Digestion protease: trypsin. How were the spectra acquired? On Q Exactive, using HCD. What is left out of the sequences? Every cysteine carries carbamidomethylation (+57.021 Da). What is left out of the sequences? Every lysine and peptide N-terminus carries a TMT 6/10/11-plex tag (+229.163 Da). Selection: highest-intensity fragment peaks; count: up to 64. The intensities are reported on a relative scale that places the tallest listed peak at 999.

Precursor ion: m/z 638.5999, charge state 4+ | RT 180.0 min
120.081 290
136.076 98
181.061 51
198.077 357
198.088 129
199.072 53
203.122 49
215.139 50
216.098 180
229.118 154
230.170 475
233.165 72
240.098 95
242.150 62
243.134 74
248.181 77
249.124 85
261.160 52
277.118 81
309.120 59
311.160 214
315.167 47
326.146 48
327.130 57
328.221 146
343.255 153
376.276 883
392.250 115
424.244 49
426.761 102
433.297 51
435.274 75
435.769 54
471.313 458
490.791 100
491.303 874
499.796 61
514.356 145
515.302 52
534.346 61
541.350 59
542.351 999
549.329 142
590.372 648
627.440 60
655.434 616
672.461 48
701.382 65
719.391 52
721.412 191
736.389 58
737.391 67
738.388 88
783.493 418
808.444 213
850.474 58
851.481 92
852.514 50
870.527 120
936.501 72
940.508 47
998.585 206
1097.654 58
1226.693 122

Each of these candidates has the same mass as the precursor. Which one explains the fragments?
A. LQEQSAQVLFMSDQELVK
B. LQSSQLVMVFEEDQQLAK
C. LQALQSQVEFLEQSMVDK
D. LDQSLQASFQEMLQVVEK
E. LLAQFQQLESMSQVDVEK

C, which is LQALQSQVEFLEQSMVDK. Per candidate, the matched b and y ions number 4 for A, 3 for B, 15 for C, 2 for D and 3 for E.

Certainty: 0.99
Labelled peaks:
y1 +K 376.276
y2 +D 491.303
y3 +V 590.372
y4 +M 721.412
y5 +S 808.444
y6 +Q 936.501
b1 +L 343.255
b2 +Q 471.313
b3 +A 542.351
b4 +L 655.434
b5 +Q 783.493
b6 +S 870.527
b7 +Q 998.585
b8 +V 1097.654
b9 +E 1226.693
b6-H2O 852.514
a3 514.356
a4 627.440
int QS-H2O 198.088
int LE-CO 215.139
int QS 216.098
int VE 229.118
int FL-CO 233.165
int LQ 242.150
int LE 243.134
int EF-CO 249.124
int FL 261.160
int EF 277.118
int SQV 315.167
imm F 120.081
cleaved tag 230.170